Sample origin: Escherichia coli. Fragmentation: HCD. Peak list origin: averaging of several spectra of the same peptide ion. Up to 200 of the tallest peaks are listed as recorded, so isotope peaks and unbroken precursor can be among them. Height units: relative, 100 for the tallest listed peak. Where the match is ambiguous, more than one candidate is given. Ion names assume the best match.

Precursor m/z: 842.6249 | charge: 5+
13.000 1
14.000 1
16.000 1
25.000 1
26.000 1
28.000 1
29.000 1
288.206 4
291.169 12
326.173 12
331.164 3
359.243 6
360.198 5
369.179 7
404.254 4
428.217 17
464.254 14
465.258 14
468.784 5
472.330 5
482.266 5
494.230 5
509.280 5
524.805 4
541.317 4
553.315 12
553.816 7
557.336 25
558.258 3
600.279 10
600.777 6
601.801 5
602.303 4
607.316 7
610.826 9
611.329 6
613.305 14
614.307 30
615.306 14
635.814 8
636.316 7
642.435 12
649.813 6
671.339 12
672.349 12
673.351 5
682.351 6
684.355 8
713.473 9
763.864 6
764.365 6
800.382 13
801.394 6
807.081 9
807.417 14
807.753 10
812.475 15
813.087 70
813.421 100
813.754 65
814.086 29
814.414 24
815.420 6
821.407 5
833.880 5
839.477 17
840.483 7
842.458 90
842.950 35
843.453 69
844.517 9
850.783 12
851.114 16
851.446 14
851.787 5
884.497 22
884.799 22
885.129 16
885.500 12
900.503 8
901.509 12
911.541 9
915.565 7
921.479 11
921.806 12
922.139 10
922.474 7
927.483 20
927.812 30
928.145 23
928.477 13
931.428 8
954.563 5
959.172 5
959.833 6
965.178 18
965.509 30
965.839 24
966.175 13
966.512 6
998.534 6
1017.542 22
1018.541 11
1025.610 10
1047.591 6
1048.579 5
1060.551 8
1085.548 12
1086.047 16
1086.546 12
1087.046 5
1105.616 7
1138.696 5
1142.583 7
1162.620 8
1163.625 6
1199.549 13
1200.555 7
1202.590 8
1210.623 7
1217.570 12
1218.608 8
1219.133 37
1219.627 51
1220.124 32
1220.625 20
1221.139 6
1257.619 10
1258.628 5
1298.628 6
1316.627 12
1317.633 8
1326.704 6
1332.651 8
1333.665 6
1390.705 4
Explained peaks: 291.17 [y3] | 404.25 [y4] | 524.81 [y10++] | 541.32 [y5] | 553.32 [y11++] | 553.82 [y11++ isotope] | 558.26 [b5] | 600.28 [b11-H2O++] | 600.78 [b11-H2O++ isotope] | 610.83 [y12++] | 611.33 [y12++ isotope] | 649.81 [b12-H2O++] | 671.34 [b6] | 800.38 [b7] | 801.39 [b7 isotope] | 812.48 [y8] | 813.09 [y22+++] | 813.42 [y22+++ isotope] | 813.75 [y22+++ 2nd isotope] | 814.09 [y22+++ 3rd isotope] | 821.41 [b15-H2O++] | 850.78 [y23+++] | 851.11 [y23+++ isotope] | 851.45 [y23+++ 2nd isotope] | 851.79 [y23+++ 3rd isotope] | 911.54 [y9] | 927.48 [y25+++] | 927.81 [y25+++ isotope] | 928.15 [y25+++ 2nd isotope] | 928.48 [y25+++ 3rd isotope] | 931.43 [b8] | 965.18 [y26+++] | 965.51 [y26+++ isotope] | 965.84 [y26+++ 2nd isotope] | 966.18 [y26+++ 3rd isotope] | 1105.62 [y11] | 1199.55 [b11-H2O] | 1200.56 [b11-H2O isotope] | 1210.62 [y22-NH3++] | 1217.57 [b11] | 1219.13 [y22++] | 1219.63 [y22++ isotope] | 1220.12 [y22++ 2nd isotope] | 1220.63 [y22++ 3rd isotope] | 1298.63 [b12-H2O] | 1316.63 [b12] | 1317.63 [b12 isotope] | 1332.65 [y13-NH3] | 1333.67 [y13-NH3 isotope] | 1390.71 [y25++]
Hits:
- AKEDNIEMQGTVLETLPNTMFRVELEN(+0.98)GHVVTAHISGK: 0.85
Modified residues: deamidation on N27; Cleavages seen: 17 of 37; Source protein: Translation initiation factor IF-1 (infA, P69222); Location: 2-39; Species: Escherichia coli; Residues the ladder does not order: A1-N5, Q9-T11, E14-T15, P17-E26, V31-A33, S36-K38